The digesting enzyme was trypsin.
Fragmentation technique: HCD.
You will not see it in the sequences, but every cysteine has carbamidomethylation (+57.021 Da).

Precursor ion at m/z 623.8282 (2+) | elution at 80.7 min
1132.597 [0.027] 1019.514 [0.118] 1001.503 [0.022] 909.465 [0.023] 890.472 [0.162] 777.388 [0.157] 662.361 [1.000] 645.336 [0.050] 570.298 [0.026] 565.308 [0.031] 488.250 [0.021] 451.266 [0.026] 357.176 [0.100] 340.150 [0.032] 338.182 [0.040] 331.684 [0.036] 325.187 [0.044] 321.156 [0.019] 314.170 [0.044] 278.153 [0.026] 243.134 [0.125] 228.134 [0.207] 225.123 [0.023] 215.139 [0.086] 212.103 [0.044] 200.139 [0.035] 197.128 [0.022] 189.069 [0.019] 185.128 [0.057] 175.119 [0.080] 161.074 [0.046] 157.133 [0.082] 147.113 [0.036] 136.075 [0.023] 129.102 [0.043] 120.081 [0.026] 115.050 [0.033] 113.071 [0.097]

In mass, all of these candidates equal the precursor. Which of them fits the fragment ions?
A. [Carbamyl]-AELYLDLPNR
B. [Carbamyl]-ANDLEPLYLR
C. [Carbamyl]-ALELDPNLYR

The answer is C. Series b and y, matched ions: 5 for A, 4 for B and 14 for C.

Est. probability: 0.99
Interpreted peaks: y1 175.119 | y2 338.182 | y3 451.266 | y4 565.308 | y5 662.361 | y5++ 331.684 | y6 777.388 | y7 890.472 | y8 1019.514 | y9 1132.597 | b1 115.050 | b2 228.134 | b3 357.176 | b8 909.465 | y2-NH3 321.156 | y5-NH3 645.336 | y8-H2O 1001.503 | a2 200.139 | int(PN) 212.103 | int(LE-CO) 215.139 | int(LE-H2O) 225.123 | int(LE) 243.134 | int(PNL) 325.187 | int(PNLY) 488.250 | Y immonium 136.075